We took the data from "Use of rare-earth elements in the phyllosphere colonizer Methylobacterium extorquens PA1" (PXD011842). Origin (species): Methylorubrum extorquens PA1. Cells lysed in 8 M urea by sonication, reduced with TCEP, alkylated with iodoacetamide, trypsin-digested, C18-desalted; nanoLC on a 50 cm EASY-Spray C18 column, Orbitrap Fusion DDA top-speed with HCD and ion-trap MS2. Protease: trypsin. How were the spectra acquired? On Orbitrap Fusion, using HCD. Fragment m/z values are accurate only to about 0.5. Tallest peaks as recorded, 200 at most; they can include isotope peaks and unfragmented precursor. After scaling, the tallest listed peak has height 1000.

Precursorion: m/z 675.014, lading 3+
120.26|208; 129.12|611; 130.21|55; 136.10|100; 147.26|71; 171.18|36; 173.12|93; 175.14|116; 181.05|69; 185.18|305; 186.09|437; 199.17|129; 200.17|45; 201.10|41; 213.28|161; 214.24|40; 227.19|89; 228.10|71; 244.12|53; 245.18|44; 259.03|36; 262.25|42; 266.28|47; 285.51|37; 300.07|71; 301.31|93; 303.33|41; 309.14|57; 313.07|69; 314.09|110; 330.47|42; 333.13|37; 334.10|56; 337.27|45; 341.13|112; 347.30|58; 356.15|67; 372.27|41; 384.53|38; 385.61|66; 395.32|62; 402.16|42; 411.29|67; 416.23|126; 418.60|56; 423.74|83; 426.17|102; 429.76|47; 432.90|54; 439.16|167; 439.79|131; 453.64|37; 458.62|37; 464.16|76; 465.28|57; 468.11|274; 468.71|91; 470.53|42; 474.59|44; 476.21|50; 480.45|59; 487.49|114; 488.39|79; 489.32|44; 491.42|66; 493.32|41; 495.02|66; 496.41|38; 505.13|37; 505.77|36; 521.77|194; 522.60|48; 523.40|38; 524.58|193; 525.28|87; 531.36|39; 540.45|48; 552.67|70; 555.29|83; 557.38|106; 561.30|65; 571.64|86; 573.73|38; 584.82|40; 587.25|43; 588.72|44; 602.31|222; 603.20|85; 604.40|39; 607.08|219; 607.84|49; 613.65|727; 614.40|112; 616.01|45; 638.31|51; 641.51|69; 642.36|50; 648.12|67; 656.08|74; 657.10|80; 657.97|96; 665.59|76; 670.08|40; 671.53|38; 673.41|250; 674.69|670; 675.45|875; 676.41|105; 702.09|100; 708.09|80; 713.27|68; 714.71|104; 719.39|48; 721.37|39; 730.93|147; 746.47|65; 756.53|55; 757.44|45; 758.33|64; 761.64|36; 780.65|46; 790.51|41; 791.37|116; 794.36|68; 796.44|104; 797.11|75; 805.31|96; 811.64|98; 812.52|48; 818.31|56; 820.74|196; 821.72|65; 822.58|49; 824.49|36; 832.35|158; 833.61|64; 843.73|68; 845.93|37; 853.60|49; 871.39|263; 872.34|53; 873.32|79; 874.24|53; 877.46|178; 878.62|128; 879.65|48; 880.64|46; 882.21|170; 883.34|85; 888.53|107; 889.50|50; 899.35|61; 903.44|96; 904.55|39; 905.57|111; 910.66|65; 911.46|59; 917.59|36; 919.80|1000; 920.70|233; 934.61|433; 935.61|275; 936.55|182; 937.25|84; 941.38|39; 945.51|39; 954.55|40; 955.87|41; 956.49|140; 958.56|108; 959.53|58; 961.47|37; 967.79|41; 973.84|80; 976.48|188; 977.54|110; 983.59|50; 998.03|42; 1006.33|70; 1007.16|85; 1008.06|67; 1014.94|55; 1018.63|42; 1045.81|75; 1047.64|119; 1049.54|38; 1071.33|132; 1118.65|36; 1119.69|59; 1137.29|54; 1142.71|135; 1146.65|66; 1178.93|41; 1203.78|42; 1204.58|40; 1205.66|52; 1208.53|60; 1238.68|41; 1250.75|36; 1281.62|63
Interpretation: GKPTQDDYALGGFADALKR
P(correct): 99%
Alternatives: none close
PTMs: none
Calculated mass: 2022.0171 Da
Bonds covered: 11 of 18
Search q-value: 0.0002
Stretches of unproven order: G1-K2, P3-T4, Q5-D6, G12-D15, L17-K18
Fragment annotation: 136.10 imm Y, 175.14 y1, 186.09 b2, 314.09 b6^2+, 416.23 y3, 468.11 y9^2+, 487.49 y4, 524.58 y10^2+, 602.31 y5 or b12^2+, 613.65 y17^3+, 820.74 y15^2+, 877.46 y8, 878.62 y8 isotope, 919.80 y17^2+, 934.61 y9, 935.61 y9 isotope, 976.48 b9, 977.54 b9 isotope, 1047.64 y10, 1118.65 y11, 1146.65 b11, 1281.62 y12